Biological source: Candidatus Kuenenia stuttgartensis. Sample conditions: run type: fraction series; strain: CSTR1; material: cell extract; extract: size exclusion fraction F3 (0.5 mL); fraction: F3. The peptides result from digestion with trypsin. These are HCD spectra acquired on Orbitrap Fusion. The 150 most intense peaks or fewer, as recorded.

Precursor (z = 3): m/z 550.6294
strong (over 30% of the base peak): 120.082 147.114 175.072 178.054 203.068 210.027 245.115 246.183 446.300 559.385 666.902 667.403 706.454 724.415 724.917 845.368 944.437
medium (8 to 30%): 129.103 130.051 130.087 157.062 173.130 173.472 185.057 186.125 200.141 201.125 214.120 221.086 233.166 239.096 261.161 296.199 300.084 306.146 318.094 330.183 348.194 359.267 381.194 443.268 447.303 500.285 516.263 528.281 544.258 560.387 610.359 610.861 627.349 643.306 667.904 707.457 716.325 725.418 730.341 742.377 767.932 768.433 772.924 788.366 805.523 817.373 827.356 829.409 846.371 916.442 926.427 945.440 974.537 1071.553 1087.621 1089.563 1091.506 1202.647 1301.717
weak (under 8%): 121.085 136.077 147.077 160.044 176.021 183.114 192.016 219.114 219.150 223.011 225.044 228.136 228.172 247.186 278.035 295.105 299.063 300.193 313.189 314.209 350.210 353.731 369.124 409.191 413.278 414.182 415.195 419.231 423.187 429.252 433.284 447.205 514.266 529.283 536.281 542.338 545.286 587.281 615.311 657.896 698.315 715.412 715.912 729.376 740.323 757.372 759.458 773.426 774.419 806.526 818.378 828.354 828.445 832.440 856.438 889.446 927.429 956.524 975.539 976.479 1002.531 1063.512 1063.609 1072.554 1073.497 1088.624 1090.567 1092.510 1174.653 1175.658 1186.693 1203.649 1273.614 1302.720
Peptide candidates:
1. DSDIREEVFLSIVK - 0.99
Chemical formula: C73H120N18O25
Error: -0.5 ppm
Backbone bonds with an ion: 13 of 13
Order not shown by the fragments: none
Annotated peaks: 120.08 (immonium F), 121.09 (immonium F iso1), 129.10 (y1-18), 130.09 (y1-17), 147.11 (y1), 173.13 (LS-28 internal), 175.07 (a2), 183.11 (LS-18 internal), 185.06 (b2-18), 201.13 (LS internal), 203.07 (b2), 228.17 (y2-18), 233.17 (FL-28 internal), 246.18 (y2), 247.19 (y2 iso1), 261.16 (FL internal), 296.20 (LSI-18 internal), 300.08 (b3-18), 300.19 (SIV internal), 314.21 (LSI internal), 318.09 (b3), 330.18 (FLS-18 internal), 348.19 (FLS internal), 353.73 (y6(2+)), 359.27 (y3), 413.28 (LSIV internal), 414.18 (b7-18(2+)), 415.20 (REE internal), 423.19 (b7(2+)), 446.30 (y4), 447.30 (y4 iso1), 514.27 (DIRE internal), 528.28 (IREE internal), 529.28 (IREE internal iso1), 559.39 (y5), 560.39 (y5 iso1), 587.28 (b5), 610.36 (y10(2+)), 610.86 (y10(2+) iso1), 657.90 (y11-18(2+)), 666.90 (y11(2+)), 667.40 (y11(2+) iso1), 667.90 (y11(2+) iso2), 698.32 (b6-18), 706.45 (y6), 707.46 (y6 iso1), 715.41 (y12-18(2+)), 715.91 (y12-18(2+) iso1), 716.33 (b6), 724.42 (y12(2+)), 724.92 (y12(2+) iso1), 725.42 (y12(2+) iso2), 767.93 (y13(2+)), 768.43 (y13(2+) iso1), 805.52 (y7), 806.53 (y7 iso1), 817.37 (a7), 818.38 (a7 iso1), 827.36 (b7-18), 828.35 (b7-18 iso1), 845.37 (b7), 846.37 (b7 iso1), 916.44 (a8), 926.43 (b8-18), 927.43 (b8-18 iso1), 944.44 (b8), 945.44 (b8 iso1), 1063.51 (a9), 1063.61 (y9), 1073.50 (b9-18), 1091.51 (b9), 1092.51 (b9 iso1), 1273.61 (b11-18)